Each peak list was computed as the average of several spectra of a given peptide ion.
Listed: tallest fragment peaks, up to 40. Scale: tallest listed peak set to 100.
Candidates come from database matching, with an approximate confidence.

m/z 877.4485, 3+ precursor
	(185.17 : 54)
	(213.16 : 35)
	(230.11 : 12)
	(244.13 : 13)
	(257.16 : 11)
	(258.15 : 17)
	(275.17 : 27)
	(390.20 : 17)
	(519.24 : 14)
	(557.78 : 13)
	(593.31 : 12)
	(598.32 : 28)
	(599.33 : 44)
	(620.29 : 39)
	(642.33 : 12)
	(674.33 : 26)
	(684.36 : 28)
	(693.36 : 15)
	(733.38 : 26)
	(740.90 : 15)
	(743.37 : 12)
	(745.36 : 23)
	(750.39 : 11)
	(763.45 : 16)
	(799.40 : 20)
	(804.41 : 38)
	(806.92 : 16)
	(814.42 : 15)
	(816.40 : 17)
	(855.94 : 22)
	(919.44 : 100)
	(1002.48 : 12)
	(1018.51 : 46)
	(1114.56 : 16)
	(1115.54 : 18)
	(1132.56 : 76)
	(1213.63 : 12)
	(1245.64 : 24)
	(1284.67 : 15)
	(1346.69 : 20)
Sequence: LVYEHTAKGDVATLNVDALTEDQK
ID confidence: 0.99
Molecular formula: C114H184N30O41
Calculated monoisotopic mass: 2629.3235 Da
Matched intensity: 75%
Residues the ladder does not order: L1-V2, Y3-H5, K8-D10, Q23-K24
Fragment annotation: 185.17 is a2, 213.16 is b2, 257.16 is y2-H2O, 258.15 is y2-NH3, 275.17 is y2, 390.20 is y3, 519.24 is y4, 557.78 is b10++, 620.29 is y5, 642.33 is b5, 684.36 is b13-H2O++, 693.36 is b13++, 733.38 is y6, 740.90 is b14-H2O++, 743.37 is b6, 750.39 is y14-NH3++, 804.41 is y7, 806.92 is b15++, 814.42 is b7, 919.44 is y8, 1018.51 is y9, 1114.56 is b10, 1115.54 is b10 13C, 1132.56 is y10, 1213.63 is b11, 1245.64 is y11, 1284.67 is b12, 1346.69 is y12

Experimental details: The sample is from Escherichia coli. Tandem mass spectra were obtained by HCD.